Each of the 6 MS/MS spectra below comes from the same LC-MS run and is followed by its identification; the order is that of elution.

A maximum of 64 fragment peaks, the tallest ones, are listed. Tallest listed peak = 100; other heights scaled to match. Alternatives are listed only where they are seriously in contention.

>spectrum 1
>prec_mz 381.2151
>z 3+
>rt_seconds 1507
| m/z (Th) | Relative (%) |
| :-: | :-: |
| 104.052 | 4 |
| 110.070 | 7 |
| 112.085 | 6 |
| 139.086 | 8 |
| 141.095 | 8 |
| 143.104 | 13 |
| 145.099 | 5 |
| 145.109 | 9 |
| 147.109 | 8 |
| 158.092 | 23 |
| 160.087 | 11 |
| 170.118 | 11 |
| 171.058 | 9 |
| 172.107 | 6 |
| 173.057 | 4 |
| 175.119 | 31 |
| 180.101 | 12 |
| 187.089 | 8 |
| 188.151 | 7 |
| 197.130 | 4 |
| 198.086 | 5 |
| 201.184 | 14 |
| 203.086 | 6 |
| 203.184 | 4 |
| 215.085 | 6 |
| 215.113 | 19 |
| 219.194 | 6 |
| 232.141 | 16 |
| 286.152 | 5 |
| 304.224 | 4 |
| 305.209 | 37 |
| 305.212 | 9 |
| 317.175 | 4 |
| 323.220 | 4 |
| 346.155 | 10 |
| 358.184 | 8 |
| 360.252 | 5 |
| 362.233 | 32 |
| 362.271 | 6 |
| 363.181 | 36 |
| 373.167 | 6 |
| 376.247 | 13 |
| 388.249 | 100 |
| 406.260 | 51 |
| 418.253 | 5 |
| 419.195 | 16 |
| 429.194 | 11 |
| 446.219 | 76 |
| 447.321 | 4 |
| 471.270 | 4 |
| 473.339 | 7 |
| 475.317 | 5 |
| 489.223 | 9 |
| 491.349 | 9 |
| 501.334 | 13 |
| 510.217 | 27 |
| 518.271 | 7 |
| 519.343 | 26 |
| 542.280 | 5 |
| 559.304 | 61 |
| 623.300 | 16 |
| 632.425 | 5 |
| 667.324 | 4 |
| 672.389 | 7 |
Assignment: [+304.2054]-TILM[+15.9949]MGR 0.99
Elemental formula: C41[13C]7H88N13[15N]O13S2 | Monoisotopic mass: 1140.6302 Da | Observed mass: 1140.623 Da
Peak annotations: 104.052 -> immonium M, 112.085 -> immonium R-NH3, 158.092 -> y1-NH3, 175.119 -> y1, 215.113 -> y2-NH3, 232.141 -> y2, 305.212 -> intact tag, 346.155 -> y3-NH3, 363.181 -> y3, 406.260 -> b1, 446.219 -> y4-CH4SO, 491.349 -> a2, 501.334 -> b2-H2O, 510.217 -> y4, 519.343 -> b2, 559.304 -> y5-CH4SO, 623.300 -> y5, 632.425 -> b3, 672.389 -> y6-CH4SO

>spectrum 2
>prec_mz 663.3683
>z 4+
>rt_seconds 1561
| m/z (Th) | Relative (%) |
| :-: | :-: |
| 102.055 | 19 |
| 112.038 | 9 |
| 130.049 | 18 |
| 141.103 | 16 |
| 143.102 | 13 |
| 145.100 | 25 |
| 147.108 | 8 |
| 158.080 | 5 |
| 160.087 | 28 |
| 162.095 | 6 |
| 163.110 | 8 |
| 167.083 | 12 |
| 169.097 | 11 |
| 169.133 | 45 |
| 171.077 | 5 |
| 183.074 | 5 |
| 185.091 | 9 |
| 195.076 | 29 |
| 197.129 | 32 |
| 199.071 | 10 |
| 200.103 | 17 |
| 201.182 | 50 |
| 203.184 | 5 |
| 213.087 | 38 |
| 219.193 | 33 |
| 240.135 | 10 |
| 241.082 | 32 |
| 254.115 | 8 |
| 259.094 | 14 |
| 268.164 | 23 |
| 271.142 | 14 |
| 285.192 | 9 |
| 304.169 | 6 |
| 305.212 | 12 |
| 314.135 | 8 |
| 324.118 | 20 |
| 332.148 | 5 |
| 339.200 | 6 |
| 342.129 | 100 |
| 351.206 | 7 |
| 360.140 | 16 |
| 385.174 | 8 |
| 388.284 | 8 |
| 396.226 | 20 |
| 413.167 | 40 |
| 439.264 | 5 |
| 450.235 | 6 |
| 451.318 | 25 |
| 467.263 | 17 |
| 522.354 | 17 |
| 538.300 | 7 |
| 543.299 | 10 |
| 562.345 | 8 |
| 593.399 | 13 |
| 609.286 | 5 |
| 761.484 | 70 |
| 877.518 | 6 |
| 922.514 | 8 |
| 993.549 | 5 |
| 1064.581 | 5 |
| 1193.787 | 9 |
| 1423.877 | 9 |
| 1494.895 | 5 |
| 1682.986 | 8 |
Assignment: [+42.0106]-SETAPVAQAASTATEK[+304.2054]PAAAK[+304.2054] 0.99
Elemental formula: C100[13C]14H192N30[15N]2O39 | Monoisotopic mass: 2649.4435 Da | Observed mass: 2649.444 Da
Peak annotations: 102.055 -> a1, 130.049 -> b1, 240.135 -> internal-PAA, 241.082 -> b2-H2O, 259.094 -> b2, 268.164 -> internal-APV, 271.142 -> internal-AQA, 305.212 -> intact tag, 332.148 -> a3, 339.200 -> internal-APVA, 342.129 -> b3-H2O, 360.140 -> b3, 396.226 -> internal-PVAQ, 413.167 -> b4-H2O, 451.318 -> y1, 467.263 -> internal-PVAQA, 522.354 -> y2, 538.300 -> internal-PVAQAA, 593.399 -> y3, 609.286 -> b6-H2O, 761.484 -> y5, 877.518 -> y12^2, 1193.787 -> y6, 1423.877 -> y8, 1494.895 -> y9, 1682.986 -> y11

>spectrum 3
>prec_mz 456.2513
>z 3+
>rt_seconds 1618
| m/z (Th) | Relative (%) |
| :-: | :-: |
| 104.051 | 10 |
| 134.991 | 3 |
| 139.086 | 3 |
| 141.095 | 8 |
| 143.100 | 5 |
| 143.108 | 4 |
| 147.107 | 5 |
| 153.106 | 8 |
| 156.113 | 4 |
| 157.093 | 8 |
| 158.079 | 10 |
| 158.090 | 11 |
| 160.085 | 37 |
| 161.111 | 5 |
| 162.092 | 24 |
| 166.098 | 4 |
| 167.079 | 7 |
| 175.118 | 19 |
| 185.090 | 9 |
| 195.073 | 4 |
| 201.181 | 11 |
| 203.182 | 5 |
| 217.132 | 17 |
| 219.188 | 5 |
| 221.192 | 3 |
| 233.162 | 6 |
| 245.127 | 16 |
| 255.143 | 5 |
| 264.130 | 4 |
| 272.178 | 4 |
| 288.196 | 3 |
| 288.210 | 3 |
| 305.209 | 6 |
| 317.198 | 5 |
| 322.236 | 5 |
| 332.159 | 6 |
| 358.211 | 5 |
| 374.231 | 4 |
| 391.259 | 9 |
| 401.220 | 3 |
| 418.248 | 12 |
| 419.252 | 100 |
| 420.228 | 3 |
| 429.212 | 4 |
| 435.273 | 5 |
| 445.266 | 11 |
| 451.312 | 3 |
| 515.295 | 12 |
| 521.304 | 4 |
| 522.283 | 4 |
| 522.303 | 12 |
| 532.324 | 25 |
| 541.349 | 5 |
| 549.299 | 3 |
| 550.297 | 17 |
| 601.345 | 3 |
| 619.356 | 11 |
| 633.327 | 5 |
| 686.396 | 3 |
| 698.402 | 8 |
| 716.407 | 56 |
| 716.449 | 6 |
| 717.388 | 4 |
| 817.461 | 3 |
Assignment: [+304.2054]-NMTPSPFLR 0.99
Elemental formula: C54[13C]7H99N16[15N]O16S | Monoisotopic mass: 1365.7382 Da | Observed mass: 1365.732 Da
Peak annotations: 104.051 -> immonium M, 158.090 -> y1-NH3, 175.118 -> y1, 217.132 -> internal-PF-CO, 245.127 -> internal-PF, 332.159 -> internal-SPF, 358.211 -> internal-PFL, 391.259 -> a1, 418.248 -> y3-NH3, 419.252 -> b1, 429.212 -> internal-PSPF, 435.273 -> y3, 515.295 -> y4-NH3, 522.303 -> a2, 532.324 -> y4, 550.297 -> b2, 601.345 -> y5-H2O, 619.356 -> y5, 633.327 -> b3-H2O, 698.402 -> y6-H2O, 716.407 -> y6, 817.461 -> y7

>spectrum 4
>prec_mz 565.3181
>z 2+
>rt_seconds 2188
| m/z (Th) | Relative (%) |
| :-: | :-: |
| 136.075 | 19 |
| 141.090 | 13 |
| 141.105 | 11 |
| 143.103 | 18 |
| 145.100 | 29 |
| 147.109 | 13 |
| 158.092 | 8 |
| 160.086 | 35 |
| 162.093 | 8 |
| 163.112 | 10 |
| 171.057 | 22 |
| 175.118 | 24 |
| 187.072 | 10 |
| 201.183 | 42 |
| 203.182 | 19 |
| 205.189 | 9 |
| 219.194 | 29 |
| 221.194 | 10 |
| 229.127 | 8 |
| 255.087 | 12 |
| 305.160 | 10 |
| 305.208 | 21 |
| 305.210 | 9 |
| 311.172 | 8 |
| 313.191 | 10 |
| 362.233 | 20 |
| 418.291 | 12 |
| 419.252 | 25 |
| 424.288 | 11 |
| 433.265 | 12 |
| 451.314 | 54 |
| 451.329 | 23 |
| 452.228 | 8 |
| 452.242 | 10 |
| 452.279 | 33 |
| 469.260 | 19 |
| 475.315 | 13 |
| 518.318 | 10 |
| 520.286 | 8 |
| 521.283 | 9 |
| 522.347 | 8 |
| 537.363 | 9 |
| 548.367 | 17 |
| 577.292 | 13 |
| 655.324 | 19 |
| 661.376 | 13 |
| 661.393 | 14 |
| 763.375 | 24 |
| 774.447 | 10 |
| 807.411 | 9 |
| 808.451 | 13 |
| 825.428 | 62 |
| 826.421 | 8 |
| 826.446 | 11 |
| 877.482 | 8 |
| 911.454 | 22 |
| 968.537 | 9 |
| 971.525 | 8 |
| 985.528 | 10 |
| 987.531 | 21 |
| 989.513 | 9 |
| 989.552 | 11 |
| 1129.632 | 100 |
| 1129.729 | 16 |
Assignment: [+304.2054]-GIGEFFR 0.90
Elemental formula: C46[13C]7H80N13[15N]O13 | Monoisotopic mass: 1128.6234 Da | Observed mass: 1128.622 Da
Peak annotations: 158.092 -> y1-NH3, 175.118 -> y1, 305.160 -> y2-NH3, 305.210 -> intact tag, 362.233 -> b1, 452.228 -> y3-NH3, 469.260 -> y3, 475.315 -> b2, 655.324 -> y5, 661.376 -> b4, 808.451 -> b5, 1129.632 -> p

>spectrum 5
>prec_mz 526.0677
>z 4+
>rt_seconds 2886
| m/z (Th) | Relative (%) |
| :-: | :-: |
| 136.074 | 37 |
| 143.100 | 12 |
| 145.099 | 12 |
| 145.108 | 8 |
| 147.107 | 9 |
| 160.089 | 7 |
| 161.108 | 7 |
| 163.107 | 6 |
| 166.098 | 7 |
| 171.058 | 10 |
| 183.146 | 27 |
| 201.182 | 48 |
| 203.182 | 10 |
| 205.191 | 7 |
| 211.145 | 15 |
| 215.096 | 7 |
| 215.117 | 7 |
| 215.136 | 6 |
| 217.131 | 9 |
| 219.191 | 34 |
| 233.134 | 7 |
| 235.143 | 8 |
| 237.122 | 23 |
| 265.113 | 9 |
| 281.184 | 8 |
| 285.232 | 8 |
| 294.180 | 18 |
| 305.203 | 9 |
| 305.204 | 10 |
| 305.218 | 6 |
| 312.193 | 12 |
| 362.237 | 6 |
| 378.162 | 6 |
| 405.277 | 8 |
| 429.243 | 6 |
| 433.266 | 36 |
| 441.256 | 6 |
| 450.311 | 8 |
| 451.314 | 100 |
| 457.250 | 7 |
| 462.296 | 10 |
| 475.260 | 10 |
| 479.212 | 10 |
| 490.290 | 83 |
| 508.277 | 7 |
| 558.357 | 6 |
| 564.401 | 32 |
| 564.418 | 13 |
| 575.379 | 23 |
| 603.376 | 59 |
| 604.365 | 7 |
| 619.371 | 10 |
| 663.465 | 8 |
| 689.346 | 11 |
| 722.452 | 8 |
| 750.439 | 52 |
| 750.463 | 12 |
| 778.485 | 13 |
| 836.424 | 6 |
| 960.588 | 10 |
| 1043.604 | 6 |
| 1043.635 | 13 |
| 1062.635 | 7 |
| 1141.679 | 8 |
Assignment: [+304.2054]-QGIFPITYVDVLK[+304.2054] 0.99
Elemental formula: C86[13C]14H161N21[15N]2O25 | Monoisotopic mass: 2100.2444 Da | Observed mass: 2100.242 Da
Peak annotations: 136.074 -> immonium Y, 215.136 -> internal-IT, 378.162 -> internal-YVD, 405.277 -> a1, 433.266 -> b1, 451.314 -> y1, 462.296 -> a2, 479.212 -> internal-TYVD, 490.290 -> b2, 564.401 -> y2, 575.379 -> a3, 603.376 -> b3, 619.371 -> y8-NH3^2, 663.465 -> y3, 689.346 -> internal-PITYVD, 750.439 -> b4, 778.485 -> y4, 960.588 -> b6, 1043.604 -> b7-H2O, 1141.679 -> y7

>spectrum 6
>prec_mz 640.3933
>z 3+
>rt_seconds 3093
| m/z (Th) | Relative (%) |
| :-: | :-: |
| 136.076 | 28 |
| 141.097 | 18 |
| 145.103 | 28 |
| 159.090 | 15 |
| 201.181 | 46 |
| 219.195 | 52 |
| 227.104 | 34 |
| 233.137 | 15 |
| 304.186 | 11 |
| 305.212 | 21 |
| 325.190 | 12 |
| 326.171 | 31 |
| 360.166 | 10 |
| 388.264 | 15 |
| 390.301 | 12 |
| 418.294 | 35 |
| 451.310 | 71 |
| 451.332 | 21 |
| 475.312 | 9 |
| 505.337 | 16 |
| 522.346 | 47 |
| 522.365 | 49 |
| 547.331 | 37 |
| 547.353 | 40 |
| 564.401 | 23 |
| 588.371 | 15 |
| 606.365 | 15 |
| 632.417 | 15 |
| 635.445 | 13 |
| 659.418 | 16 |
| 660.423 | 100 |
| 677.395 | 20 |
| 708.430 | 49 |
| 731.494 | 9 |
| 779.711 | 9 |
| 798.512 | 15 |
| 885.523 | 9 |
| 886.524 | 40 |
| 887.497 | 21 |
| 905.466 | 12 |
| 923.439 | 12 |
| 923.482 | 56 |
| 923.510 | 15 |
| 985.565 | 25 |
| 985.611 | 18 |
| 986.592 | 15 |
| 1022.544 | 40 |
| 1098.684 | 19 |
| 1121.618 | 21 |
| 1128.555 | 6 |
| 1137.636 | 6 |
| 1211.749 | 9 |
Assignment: [+304.2054]-IEIPEVLLWAK[+304.2054] 0.99
Elemental formula: C78[13C]14H151N19[15N]2O22 | Monoisotopic mass: 1918.1753 Da | Observed mass: 1918.158 Da
Peak annotations: 159.090 -> immonium W, 305.212 -> intact tag, 326.171 -> internal-PEV, 390.301 -> a1, 418.294 -> b1, 451.310 -> y1, 505.337 -> y2-NH3, 522.346 -> y2, 547.331 -> b2, 632.417 -> a3, 660.423 -> b3, 708.430 -> y3, 886.524 -> b5, 985.565 -> b6, 1098.684 -> b7, 1211.749 -> b8

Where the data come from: Taxon: Mus musculus. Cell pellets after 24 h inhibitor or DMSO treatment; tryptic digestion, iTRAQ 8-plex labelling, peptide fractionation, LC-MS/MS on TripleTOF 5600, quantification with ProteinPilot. Sample details: material: cultured fibroblast cells; time: 24 h treatment; medium: DMEM with 10% fetal bovine serum; mixed in run: normal NIH-3T3 and Ras-transformed NIH-3T3 cells treated with vehicle (DMSO), geldanamycin, PU-H71 or pochoxime A. The digesting enzyme was trypsin. Instrument = TripleTOF 5600.